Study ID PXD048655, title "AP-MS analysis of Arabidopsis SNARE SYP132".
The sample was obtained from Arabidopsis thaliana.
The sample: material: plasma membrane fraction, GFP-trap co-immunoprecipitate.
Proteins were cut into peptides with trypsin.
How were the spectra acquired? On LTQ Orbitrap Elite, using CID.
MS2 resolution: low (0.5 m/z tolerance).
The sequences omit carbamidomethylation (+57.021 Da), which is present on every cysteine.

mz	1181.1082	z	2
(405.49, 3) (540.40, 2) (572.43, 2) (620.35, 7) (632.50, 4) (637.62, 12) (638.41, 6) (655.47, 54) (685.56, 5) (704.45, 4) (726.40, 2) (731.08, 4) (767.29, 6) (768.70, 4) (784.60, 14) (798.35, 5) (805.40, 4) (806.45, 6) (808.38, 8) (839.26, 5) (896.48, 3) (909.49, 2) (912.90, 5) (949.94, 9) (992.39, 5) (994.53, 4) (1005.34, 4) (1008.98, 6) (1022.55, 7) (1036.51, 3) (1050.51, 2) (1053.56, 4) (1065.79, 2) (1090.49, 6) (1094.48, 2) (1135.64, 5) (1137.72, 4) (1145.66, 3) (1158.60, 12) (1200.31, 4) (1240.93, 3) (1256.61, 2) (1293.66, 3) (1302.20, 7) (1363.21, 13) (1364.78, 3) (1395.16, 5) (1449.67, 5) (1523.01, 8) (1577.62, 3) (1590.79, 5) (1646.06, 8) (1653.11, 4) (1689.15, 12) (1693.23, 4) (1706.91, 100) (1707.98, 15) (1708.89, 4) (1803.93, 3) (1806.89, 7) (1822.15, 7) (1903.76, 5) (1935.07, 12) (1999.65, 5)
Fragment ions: 572.43 (y(5)), 685.56 (y(6)), 784.60 (y(7)), 1293.66 (y(11)), 1523.01 (y(13)), 1706.91 (y(15)), 1822.15 (y(16)), 1935.07 (y(17)), 540.40 (b(6)), 655.47 (b(7)), 1449.67 (b(14)), 1577.62 (b(15)), 1689.15 (y(15)-H2O), 1803.93 (y(16)-H2O), 637.62 (b(7)-H2O), 1050.51 (b(11)-H2O), 1137.72 (b(12)-H2O), 1707.98 (y(15) M+1)
Assignment: PGNTGLDPSQTSFFQVLNIPTK (confidence 99%)
Modifications: none
Chemical formula: C106H165N27O34
Calculated mass: 2360.2012 Da
Share of listed intensity explained: 53%
Backbone bonds with an ion: 9 of 21
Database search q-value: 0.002
Peptide ends: one end was not made by the enzyme